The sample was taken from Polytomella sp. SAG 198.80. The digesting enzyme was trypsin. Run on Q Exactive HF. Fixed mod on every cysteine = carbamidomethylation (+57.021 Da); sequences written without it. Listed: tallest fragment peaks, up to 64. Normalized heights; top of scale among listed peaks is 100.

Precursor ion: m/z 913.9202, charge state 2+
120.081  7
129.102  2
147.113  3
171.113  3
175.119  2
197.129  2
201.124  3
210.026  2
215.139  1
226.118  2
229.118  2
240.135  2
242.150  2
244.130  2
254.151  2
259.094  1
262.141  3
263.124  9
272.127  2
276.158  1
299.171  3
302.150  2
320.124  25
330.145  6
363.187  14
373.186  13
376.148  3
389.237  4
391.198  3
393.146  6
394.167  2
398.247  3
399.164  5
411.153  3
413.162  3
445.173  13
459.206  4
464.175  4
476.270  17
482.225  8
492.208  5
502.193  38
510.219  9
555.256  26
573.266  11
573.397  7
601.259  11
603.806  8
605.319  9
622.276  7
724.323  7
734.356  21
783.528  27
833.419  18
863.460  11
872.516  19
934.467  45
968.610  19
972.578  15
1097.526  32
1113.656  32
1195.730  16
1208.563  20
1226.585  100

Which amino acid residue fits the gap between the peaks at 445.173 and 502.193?
A residue mass of 57.021, that of glycine (G), matches the observed gap of 57.020.

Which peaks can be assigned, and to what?
120.081 imm(F) | 129.102 y1-H2O | 147.113 y1 | 197.129 int(LT-H2O) | 201.124 int(TV) | 215.139 int(LT) | 229.118 int(VE) | 244.130 y2-H2O | 259.094 int(EE) | 262.141 y2 | 302.150 a3 | 320.124 int(FDG) | 330.145 b3 | 363.187 y3 | 445.173 b4 | 459.206 int(TVEE) | 476.270 y4 | 502.193 b5 | 573.266 a6 | 601.259 b6 | 605.319 y5 | 734.356 y6 | 833.419 y7 | 934.467 y8 | 1097.526 y9 | 1208.563 y10-H2O | 1226.585 y10

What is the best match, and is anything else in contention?
(-17.03)-QAFDGVEYTVEELTDK
Estimated confidence: confident, 99%

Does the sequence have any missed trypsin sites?
There are none.

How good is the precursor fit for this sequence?
That is an error of 0.0 ppm, since the calculated m/z is 913.9202.

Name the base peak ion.
For m/z 1226.585, the assignment is y10: the last 10 residues (EYTVEELTDK), charge 1+.

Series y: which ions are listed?
y1, y2, y3, y4, y5, y6, y7, y8, y9 and y10.